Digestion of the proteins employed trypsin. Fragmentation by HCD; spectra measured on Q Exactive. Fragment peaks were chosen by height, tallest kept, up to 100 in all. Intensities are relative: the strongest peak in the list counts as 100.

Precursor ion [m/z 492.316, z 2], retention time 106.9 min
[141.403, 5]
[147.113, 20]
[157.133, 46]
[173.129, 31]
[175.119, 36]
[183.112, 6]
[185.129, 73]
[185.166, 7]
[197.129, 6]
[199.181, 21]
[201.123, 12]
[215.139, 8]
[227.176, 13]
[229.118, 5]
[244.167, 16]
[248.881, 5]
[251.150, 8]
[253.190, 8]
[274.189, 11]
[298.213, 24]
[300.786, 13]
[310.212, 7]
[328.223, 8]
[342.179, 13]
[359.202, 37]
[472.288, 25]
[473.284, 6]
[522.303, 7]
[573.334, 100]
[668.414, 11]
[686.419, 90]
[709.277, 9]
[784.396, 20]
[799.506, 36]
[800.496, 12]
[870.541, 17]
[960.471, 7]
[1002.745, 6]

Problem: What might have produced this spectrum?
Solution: LAILTLPSR - 99%

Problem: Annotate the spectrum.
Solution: 157.13 = a2; 175.12 = y1; 185.13 = b2; 197.13 = internal LT-H2O; 199.18 = internal IL-CO; 215.14 = internal LT; 227.18 = internal IL; 298.21 = b3; 310.21 = internal ILT-H2O; 328.22 = internal ILT; 342.18 = y3-NH3; 359.20 = y3; 472.29 = y4; 573.33 = y5; 668.41 = y6-H2O; 686.42 = y6; 799.51 = y7; 870.54 = y8

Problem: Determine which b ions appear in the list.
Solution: b2 and b3.